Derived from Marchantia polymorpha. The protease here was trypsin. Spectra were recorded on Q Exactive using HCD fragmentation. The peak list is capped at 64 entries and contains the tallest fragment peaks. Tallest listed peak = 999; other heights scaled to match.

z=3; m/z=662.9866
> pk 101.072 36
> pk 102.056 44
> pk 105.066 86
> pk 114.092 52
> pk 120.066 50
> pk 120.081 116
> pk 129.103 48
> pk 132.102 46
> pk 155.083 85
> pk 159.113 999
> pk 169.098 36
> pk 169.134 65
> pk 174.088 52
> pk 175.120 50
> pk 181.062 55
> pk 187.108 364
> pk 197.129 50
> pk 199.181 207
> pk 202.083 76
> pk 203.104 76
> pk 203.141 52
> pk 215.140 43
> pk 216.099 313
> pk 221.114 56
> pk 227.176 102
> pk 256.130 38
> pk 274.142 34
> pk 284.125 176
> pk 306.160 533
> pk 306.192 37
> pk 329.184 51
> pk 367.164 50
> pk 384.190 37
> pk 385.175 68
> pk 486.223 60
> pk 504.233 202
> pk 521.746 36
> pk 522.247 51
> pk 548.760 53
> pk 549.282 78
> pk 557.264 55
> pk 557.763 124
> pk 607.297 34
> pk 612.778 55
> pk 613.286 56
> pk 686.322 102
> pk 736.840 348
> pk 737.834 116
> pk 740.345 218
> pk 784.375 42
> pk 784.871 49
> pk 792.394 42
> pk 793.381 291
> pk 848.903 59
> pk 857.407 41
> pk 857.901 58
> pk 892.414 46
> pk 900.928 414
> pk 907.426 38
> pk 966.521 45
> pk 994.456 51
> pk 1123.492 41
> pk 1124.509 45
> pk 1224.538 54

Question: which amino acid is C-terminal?
That is arginine (R).

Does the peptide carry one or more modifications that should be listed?
No, none.

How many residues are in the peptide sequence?
It contains 17 residues.

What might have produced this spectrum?
SVSQLTFTESDKDKDMR 99%

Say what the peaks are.
imm. Q	101.072
imm. E	102.056
imm. F	120.081
a2	159.113
b2-H2O	169.098
y1	175.120
b2	187.108
internal LT-H2O	197.129
internal LT	215.140
internal SQ	216.099
b3-H2O	256.130
b3	274.142
y2	306.160
internal SQL	329.184
b4-H2O	384.190
b4-NH3	385.175
y4	549.282
y10²⁺	612.778
y11²⁺	686.322
y12²⁺	736.840
y13-H2O²⁺	784.375
y13-NH3²⁺	784.871
y6	792.394
y13²⁺	793.381
y14-NH3²⁺	848.903
y14²⁺	857.407
y14²⁺ isotope	857.901
y15-NH3²⁺	892.414
y15²⁺	900.928
y7	907.426
y8	994.456
y9	1123.492
y10	1224.538